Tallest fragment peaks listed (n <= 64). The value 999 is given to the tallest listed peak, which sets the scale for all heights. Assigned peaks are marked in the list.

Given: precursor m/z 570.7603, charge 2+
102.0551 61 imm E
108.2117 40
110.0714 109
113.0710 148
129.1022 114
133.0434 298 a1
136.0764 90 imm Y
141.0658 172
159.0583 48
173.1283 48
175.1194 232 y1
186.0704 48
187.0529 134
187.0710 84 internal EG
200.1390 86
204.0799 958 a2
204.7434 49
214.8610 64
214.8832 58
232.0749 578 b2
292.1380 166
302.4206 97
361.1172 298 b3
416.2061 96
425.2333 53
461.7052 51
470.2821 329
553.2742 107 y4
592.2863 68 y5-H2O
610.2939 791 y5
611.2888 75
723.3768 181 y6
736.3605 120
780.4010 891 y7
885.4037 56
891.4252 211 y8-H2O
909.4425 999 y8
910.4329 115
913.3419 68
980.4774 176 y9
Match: C[Carbamidomethyl]AEGLGTNYR (confident, 99%)
Precursor mass error: +2.7 ppm; Explained intensity: 72%; From protein: Prothrombin (F2, P00734); Residues: 108-117; Cleavage: one end was not made by the enzyme; Order taken from the database: T7-Y9

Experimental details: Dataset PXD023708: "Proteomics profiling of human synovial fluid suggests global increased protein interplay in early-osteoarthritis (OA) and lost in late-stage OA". Organism: Homo sapiens. Conditions of this sample: material: synovial fluid; clinical group: knee osteoarthritis. Peptides were generated by digestion with trypsin. Which instrument and fragmentation? Q Exactive HF-X and HCD.